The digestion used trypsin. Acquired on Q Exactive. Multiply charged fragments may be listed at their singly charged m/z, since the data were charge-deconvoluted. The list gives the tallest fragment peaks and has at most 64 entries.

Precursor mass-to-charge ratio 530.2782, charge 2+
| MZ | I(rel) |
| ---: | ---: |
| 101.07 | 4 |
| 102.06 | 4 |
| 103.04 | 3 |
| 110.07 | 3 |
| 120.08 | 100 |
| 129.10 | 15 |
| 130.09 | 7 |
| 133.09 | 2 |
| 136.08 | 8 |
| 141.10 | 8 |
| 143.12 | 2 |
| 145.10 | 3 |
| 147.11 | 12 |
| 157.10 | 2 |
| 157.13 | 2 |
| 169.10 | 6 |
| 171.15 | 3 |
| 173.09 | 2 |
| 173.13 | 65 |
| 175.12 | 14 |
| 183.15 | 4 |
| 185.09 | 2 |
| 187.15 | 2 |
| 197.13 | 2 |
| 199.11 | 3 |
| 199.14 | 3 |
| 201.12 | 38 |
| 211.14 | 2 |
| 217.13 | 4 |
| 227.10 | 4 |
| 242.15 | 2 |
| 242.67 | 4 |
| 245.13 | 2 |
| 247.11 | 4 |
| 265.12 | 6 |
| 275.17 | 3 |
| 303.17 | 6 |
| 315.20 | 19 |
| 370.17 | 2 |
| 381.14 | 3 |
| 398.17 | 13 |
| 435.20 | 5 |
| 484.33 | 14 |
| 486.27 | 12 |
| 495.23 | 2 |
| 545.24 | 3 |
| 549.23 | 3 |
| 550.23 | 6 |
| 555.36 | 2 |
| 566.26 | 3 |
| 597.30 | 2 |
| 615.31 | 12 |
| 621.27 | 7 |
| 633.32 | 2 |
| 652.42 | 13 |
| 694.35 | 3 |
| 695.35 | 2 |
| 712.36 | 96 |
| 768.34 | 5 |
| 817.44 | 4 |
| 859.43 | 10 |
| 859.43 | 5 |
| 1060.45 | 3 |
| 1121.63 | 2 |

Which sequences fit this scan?
SLFPEGNPAK
Estimated confidence: 0.99

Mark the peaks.
102.06	imm E
120.08	imm F
129.10	y1-H2O
130.09	y1-NH3
141.10	int(PA-CO)
147.11	y1
169.10	int(PA)
173.13	a2
199.11	int(PE-CO)
201.12	b2
217.13	int(FP-CO)
227.10	int(PE)
245.13	int(FP)
315.20	y3
398.17	int(PEGN)
486.27	y5
566.26	int(PEGNPA)
597.30	y6-H2O
615.31	y6
694.35	y7-H2O
712.36	y7
859.43	y8

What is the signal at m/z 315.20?
Identity of m/z 315.20: y3 - the last 3 residues (PAK), charge 1+.

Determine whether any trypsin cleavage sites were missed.
There are none.

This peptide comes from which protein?
Unconventional myosin-Ib (MYO1B, O43795), residues 552 to 561.